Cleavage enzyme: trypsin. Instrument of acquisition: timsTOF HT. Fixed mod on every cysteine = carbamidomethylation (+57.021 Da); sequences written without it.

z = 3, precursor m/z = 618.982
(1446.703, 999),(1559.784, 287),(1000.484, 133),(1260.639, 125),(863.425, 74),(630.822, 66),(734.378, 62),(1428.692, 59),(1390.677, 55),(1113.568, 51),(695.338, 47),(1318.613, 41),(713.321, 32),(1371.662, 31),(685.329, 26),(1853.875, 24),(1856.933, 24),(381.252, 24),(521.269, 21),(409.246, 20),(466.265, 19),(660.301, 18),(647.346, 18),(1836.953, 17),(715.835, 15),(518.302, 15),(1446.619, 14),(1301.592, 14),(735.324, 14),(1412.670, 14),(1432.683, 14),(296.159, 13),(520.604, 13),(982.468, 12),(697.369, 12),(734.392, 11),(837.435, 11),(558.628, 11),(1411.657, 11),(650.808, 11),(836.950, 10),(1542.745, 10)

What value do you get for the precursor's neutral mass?
In daltons, 1853.924, from (m/z − 1.00728) × 3.

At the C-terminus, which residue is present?
It is lysine (K).

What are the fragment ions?
y4 = 518.30, y5 = 647.35, y6 = 734.38, y7 = 863.43, y8 = 1000.48, y9 = 1113.57, y10 = 1260.64, y10++ = 630.82, y11++ = 695.34, y12 = 1446.70, y13 = 1559.78, y13+++ = 520.60, b3 = 296.16, b4 = 409.25, b5 = 466.27, y8-H2O = 982.47, y11-H2O = 1371.66, y12-H2O = 1428.69, y13-NH3 = 1542.75, a4 = 381.25

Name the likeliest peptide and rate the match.
[Gln->pyro-Glu]-QALLGEFLHESENTRK 0.99